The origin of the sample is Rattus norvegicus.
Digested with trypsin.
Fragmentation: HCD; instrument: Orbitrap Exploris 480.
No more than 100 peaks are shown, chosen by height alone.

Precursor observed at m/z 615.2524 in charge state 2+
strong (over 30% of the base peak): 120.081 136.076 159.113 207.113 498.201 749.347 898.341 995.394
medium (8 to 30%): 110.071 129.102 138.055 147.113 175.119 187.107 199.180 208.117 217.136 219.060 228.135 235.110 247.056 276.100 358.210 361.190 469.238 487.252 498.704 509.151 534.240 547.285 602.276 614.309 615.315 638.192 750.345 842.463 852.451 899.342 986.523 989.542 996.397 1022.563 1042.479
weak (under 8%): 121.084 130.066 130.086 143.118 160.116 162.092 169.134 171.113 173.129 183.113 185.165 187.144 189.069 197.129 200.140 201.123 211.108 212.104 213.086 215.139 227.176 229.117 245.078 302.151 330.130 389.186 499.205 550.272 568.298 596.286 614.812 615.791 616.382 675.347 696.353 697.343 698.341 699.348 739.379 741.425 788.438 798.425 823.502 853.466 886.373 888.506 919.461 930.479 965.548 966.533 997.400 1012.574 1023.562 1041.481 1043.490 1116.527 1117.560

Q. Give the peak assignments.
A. 207.113 a2, 498.201 y8^2, 995.394 y8, 898.341 y7, 120.081 immonium F, 749.347 y6, 358.210 y3, 498.704 y8^2+i, 996.397 y8+i, 129.102 y1-18, 219.060 internal-PC(mmts)-28, 147.113 y1, 247.056 internal-PC(mmts), 899.342 y7+i, 638.192 internal-PC(mmts)FDE, 235.110 b2, 487.252 y4, 602.276 y5, 509.151 internal-PC(mmts)FD, 750.345 y6+i, 469.238 y4-18, 208.117 a2+i, 130.086 y1-17, 245.078 internal-DE, 499.205 y8^2+2i, 212.104 internal-PN, 997.400 y8+2i, 121.084 immonium F+i

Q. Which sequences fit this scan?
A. SFPC(mmts)FDEPNK
How sure: very high, 99%

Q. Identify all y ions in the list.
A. y1, y3, y4, y5, y6, y7 and y8.

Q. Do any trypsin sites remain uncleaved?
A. No missed sites.